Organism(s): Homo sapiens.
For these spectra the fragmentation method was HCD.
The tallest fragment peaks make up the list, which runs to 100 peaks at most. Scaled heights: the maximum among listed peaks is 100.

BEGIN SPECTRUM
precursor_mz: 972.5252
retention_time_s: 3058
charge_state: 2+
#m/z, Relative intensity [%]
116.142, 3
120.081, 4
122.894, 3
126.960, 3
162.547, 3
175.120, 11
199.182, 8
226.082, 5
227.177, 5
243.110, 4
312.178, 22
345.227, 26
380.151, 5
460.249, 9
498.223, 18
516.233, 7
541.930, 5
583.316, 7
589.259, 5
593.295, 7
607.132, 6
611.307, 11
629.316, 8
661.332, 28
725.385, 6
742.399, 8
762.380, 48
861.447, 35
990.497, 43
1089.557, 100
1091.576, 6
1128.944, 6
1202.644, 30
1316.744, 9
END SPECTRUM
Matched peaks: 1089.557 is y10, 762.380 is y7, 990.497 is y9, 861.447 is y8, 1202.644 is y11, 661.332 is y6, 345.227 is y3, 611.307 is b6-H2O, 175.120 is y1, 460.249 is y4, 199.182 is a2, 742.399 is b7, 629.316 is b6, 227.177 is b2
Ranked matches:
* ILGTEDLIVEVTSNDAVR	near certain
Modified residues: none; Molecular formula: C83H142N22O31; Backbone bonds with an ion: 11 of 17; Neutral mass: 1943.036 Da; Order not shown by the fragments: G3-D6, S13-N14, A16-V17